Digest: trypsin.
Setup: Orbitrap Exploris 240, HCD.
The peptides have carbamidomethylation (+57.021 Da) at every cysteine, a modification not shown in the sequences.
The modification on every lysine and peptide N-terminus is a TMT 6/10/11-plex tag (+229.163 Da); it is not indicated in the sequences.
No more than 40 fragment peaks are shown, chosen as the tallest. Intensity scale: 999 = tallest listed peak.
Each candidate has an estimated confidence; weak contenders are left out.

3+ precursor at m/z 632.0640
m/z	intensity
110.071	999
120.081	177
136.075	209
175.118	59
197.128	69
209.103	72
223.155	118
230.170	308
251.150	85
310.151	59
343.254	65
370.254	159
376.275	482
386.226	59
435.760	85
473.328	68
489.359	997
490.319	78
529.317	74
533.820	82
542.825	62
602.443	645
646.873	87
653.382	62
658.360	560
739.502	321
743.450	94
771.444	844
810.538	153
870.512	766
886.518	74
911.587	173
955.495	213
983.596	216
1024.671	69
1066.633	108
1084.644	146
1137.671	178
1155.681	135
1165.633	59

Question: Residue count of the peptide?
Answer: 13 residues long.

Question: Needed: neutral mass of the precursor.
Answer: 1893.170 Da, from (m/z − 1.00728) × 3.

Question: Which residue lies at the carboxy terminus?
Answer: K = lysine.

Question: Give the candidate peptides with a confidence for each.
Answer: IGEEIVITAHILK (99%)

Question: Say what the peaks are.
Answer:
y1: 376.275
y2: 489.359
y3: 602.443
y4: 739.502
y4 2+: 370.254
y5: 810.538
y6: 911.587
y7: 1024.671
b1: 343.254
b3: 529.317
b4: 658.360
b5: 771.444
b6: 870.512
b7: 983.596
b8: 1084.644
b9: 1155.681
b10 2+: 646.873
b8-H2O: 1066.633
b9-H2O: 1137.671
a5: 743.450
AH internal: 209.103
HI-CO internal: 223.155
HI internal: 251.150
TAH internal: 310.151
immonium H: 110.071
cleaved tag: 230.170